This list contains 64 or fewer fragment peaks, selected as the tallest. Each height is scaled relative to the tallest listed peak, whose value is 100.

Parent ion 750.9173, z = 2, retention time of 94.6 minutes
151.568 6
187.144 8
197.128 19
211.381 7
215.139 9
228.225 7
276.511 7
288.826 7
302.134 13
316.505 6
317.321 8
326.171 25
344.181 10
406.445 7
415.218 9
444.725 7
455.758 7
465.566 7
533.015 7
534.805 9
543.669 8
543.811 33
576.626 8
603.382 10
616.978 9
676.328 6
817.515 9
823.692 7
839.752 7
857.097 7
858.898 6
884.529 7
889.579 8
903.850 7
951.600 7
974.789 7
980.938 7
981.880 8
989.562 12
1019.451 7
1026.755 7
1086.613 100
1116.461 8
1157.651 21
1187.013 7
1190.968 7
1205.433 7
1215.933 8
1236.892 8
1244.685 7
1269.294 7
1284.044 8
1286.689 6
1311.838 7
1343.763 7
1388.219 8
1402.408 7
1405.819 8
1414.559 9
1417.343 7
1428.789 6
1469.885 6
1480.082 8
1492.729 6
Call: LTEAPGDTLLTLTR
Confidence: 0.90
Modifications: none; Elemental formula: C65H113N17O23; Calculated mass: 1499.8195 Da; Mass error: +0.3 ppm; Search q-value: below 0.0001; Order taken from the database: L1-T2, G6-D7, T8-L9, L10-R14
Annotated peaks:
151.568 6 unassigned
187.144 8 a2+
197.128 19 b2-H2O+
211.381 7 unassigned
215.139 9 b2+
228.225 7 unassigned
276.511 7 unassigned
288.826 7 unassigned
302.134 13 internal-TEA
316.505 6 unassigned
317.321 8 unassigned
326.171 25 b3-H2O+
344.181 10 b3+
406.445 7 unassigned
415.218 9 b4+
444.725 7 unassigned
455.758 7 unassigned
465.566 7 unassigned
533.015 7 unassigned
534.805 9 y10-H2O++
543.669 8 unassigned
543.811 33 y10++
576.626 8 unassigned
603.382 10 y5+
616.978 9 unassigned
676.328 6 unassigned
817.515 9 y7+
823.692 7 unassigned
839.752 7 unassigned
857.097 7 unassigned
858.898 6 unassigned
884.529 7 unassigned
889.579 8 unassigned
903.850 7 unassigned
951.600 7 unassigned
974.789 7 unassigned
980.938 7 unassigned
981.880 8 unassigned
989.562 12 y9+
1019.451 7 unassigned
1026.755 7 unassigned
1086.613 100 y10+
1116.461 8 unassigned
1157.651 21 y11+
1187.013 7 unassigned
1190.968 7 unassigned
1205.433 7 unassigned
1215.933 8 unassigned
1236.892 8 unassigned
1244.685 7 unassigned
1269.294 7 unassigned
1284.044 8 unassigned
1286.689 6 y12+
1311.838 7 unassigned
1343.763 7 unassigned
1388.219 8 unassigned
1402.408 7 unassigned
1405.819 8 unassigned
1414.559 9 unassigned
1417.343 7 unassigned
1428.789 6 unassigned
1469.885 6 unassigned
1480.082 8 unassigned
1492.729 6 unassigned

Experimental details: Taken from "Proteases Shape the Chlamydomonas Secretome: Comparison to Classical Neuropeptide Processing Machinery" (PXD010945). Sample: Chlamydomonas reinhardtii. The digest was prepared with trypsin. Spectra were acquired on Orbitrap Fusion.